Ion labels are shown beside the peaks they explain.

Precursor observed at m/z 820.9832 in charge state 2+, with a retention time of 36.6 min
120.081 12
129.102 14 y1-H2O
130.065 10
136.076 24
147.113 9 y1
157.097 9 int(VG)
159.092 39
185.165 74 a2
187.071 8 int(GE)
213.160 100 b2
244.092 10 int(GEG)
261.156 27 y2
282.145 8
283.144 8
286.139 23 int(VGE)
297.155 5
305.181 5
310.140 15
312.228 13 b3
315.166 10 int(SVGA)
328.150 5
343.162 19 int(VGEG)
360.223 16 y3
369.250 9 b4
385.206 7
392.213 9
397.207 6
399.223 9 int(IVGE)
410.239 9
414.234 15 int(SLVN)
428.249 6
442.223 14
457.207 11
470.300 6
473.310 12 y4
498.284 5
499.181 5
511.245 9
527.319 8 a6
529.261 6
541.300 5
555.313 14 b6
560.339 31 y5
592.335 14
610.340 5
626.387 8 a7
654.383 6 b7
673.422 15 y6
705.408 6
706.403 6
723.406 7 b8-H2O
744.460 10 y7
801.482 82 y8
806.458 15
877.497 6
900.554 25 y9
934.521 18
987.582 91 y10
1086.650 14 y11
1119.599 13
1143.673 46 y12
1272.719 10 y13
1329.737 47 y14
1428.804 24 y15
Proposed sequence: VIVGEGVSVGALSLVNK
Match confidence: 0.99
Modifications: none
Matched intensity: 72%
Cleavages seen: 15 of 16
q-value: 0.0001
Protein match: Acetyltransferase RfbO, CysE/LacA/LpxA/NodL family (VC_0252, H9L4Q4)
Position in protein: 140-156
Protein's organism: Vibrio cholerae
Observed mass: 1639.952 Da

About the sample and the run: Derived from Vibrio cholerae O1 biovar El Tor str. N16961. Sample details: material: cell lysate immunoprecipitate; genotype: wild type with empty vector control; treatment: anti-FLAG pull-down; medium: LB; time: mid-log phase. Protein cleavage by trypsin. The peptide ions were fragmented by HCD; the mass spectrometer was Q Exactive Plus.